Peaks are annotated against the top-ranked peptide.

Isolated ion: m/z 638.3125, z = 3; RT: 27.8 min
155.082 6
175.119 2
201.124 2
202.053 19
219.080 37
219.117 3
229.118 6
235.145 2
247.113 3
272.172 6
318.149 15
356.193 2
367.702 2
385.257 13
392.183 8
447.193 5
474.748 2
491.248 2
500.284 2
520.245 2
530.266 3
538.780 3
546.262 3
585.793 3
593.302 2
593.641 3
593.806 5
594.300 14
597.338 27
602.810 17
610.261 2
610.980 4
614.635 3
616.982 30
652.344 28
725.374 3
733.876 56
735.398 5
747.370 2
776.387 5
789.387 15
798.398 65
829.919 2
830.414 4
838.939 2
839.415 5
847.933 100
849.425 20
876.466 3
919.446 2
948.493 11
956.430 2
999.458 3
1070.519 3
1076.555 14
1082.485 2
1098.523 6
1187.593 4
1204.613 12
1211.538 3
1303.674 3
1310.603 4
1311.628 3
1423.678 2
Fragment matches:
y1	175.119
y2	272.172
y3	385.257
y4	500.284
y5	597.338
y6²⁺	367.702
y7	849.425
y8	948.493
y8²⁺	474.748
y9	1076.555
y9²⁺	538.780
y10	1204.613
y10²⁺	602.810
y11	1303.674
y11²⁺	652.344
y12²⁺	733.876
y13²⁺	798.398
y14²⁺	847.933
y15³⁺	614.635
b2	219.080
b3	318.149
b4	447.193
b5	610.261
y9-NH3²⁺	530.266
y10-NH3	1187.593
y10-H2O²⁺	593.806
y10-NH3²⁺	594.300
y13-H2O²⁺	789.387
y14-NH3²⁺	839.415
b2-CH4SO	155.082
b5-CH4SO	546.262
prec-CH4SO³⁺	616.982
internal VE-CO	201.124
internal M[Oxidation]V-CO	219.117
internal VE	229.118
internal M[Oxidation]V	247.113
internal VQQ	356.193
internal VEY	392.183
internal EYVQ	520.245
Putative IDs:
1. AM[Oxidation]VEYVQQVDHPDLPR 0.99
Modifications: oxidation on M2; Mass error: +0.4 ppm; Share of listed intensity explained: 86%; Backbone bonds with an ion: 15 of 15; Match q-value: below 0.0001; Neutral mass: 1911.916 Da; Order not shown by the fragments: none

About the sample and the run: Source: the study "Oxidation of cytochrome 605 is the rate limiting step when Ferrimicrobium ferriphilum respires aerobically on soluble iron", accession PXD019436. Species sampled: Ferrimicrobium acidiphilum DSM 19497. Cleaved with trypsin. The peptide ions were fragmented by HCD; the mass spectrometer was Orbitrap Fusion.